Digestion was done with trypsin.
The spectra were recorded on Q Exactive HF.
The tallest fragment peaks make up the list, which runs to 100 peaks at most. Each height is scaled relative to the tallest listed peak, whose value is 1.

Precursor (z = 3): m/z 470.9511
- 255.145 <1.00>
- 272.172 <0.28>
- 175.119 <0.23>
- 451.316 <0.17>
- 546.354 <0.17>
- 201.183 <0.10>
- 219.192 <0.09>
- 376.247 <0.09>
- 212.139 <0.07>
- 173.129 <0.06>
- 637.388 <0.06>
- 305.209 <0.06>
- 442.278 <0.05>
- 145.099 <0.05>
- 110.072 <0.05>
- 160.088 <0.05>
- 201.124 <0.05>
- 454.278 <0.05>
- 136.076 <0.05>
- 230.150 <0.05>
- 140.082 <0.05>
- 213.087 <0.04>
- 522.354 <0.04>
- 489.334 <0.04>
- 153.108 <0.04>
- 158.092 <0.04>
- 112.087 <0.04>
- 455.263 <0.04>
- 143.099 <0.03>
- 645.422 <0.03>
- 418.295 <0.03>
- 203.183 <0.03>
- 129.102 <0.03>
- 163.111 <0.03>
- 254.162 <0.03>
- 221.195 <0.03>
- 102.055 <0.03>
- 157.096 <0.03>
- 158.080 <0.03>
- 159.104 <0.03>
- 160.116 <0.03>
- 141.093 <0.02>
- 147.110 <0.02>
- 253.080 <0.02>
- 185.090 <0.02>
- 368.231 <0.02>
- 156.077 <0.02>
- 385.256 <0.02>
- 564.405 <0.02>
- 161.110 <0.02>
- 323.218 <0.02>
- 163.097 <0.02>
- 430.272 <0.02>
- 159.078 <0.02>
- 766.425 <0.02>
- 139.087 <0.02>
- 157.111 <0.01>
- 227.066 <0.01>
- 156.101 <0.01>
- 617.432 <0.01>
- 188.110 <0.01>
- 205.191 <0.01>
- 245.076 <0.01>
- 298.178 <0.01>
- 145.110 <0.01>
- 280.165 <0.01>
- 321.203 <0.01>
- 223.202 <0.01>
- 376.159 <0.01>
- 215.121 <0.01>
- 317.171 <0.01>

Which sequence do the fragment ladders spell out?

The precursor sits at m/z 470.9511 with charge 3+, so the neutral mass is 1409.831 Da.

y series read C-terminus first; origin at water plus a proton (19.018):
y1 451.316: +432.298 = K(+304.21)
y2 522.354: +71.038 = A
y3 637.388: +115.034 = D
y4 766.425: +129.037 = E
End of the y ladder to MH+: 644.41 = unidentified residues

b ladder from the N-terminus, baseline proton = 1.007:
b1 376.247: +375.240 = A with the terminal +304.21
b2 489.334: +113.087 = L/I
b3 546.354: +57.020 = G
b4 645.422: +99.068 = V

The matched sequence, [iTRAQ8plex]-ALGVEDAK[iTRAQ8plex], has a theoretical mass of 1409.834 Da. The masses do not tell L from I, so that choice is not read from the ladders.

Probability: 0.99
Fragment assignments: imm E 102.055, b1 376.247, y1 451.316, b2 489.334, y2 522.354, b3 546.354, a4 617.432, y3 637.388, b4 645.422, y4 766.425